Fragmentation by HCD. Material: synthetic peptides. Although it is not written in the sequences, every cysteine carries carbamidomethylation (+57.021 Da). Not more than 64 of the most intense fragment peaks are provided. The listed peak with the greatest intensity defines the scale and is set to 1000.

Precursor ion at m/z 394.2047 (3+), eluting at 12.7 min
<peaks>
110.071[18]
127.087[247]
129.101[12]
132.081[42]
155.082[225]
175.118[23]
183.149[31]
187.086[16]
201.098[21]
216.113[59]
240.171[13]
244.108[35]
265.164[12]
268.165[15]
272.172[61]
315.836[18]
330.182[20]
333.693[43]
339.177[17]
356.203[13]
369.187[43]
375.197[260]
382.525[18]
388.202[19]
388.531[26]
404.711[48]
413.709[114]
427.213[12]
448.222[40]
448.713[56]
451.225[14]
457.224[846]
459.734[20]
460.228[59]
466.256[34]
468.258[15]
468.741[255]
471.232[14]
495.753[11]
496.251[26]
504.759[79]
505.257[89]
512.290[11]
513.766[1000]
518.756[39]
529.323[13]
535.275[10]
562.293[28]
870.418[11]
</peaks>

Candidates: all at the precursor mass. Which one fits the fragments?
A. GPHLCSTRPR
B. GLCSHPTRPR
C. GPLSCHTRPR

Option C, GPLSCHTRPR.

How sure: very high, 99%
Peak identities: 513.77 (y8^2), 457.22 (y7^2), 375.20 (y9^3), 127.09 (a2), 155.08 (b2), 413.71 (y6^2), 505.26 (y8-NH3^2), 504.76 (y8-H2O^2), 272.17 (y2), 448.71 (y7-NH3^2), 333.69 (y5^2), 448.22 (y7-H2O^2), 562.29 (y9^2), 388.53 (parent-NH3^3), 175.12 (y1), 388.20 (parent-H2O^3), 110.07 (imm H), 268.17 (b3), 240.17 (a3), 529.32 (y4), 265.16 (y4^2), 512.29 (y4-NH3)